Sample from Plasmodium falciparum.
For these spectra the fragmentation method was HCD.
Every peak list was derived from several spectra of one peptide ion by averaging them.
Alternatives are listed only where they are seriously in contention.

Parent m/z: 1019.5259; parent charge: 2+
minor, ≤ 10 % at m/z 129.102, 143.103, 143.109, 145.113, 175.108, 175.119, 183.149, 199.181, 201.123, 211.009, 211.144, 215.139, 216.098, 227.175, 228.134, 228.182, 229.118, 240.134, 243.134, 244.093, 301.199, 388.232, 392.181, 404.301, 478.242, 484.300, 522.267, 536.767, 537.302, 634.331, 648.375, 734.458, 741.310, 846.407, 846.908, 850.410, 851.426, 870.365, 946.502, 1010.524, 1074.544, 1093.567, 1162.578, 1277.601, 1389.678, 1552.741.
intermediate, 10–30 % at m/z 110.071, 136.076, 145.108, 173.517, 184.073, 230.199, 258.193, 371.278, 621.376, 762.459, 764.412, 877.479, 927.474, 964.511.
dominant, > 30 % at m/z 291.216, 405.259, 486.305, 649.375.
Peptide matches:
* [iTRAQ4plex]-LLDYIDSFYDIMNK[iTRAQ4plex] 99%
PTMs: an iTRAQ 4-plex tag on the N-terminus and an iTRAQ 4-plex tag on K14; Chemical formula: C89[13C]6H144N18[15N]2O27S; Calculated monoisotopic mass: 2037.0373 Da; Intensity explained: 68%; Cleavages seen: 12 of 13; Stretches of unproven order: I11-M12
Interpreted peaks:
* 136.08 = imm Y
* 145.11 = tag ion
* 201.12 = LD-CO internal
* 229.12 = LD internal
* 230.20 = a1
* 258.19 = b1
* 291.22 = y1
* 371.28 = b2
* 388.23 = y2-NH3
* 392.18 = LDY internal
* 405.26 = y2
* 486.31 = b3
* 621.38 = a4
* 649.38 = b4
* 734.46 = a5
* 762.46 = b5
* 764.41 = y5
* 877.48 = b6
* 927.47 = y6
* 946.50 = b7-H2O
* 964.51 = b7
* 1010.52 = precursor-H2O(2+)
* 1074.54 = y7
* 1093.57 = b8-H2O
* 1389.68 = b10
* 1552.74 = y11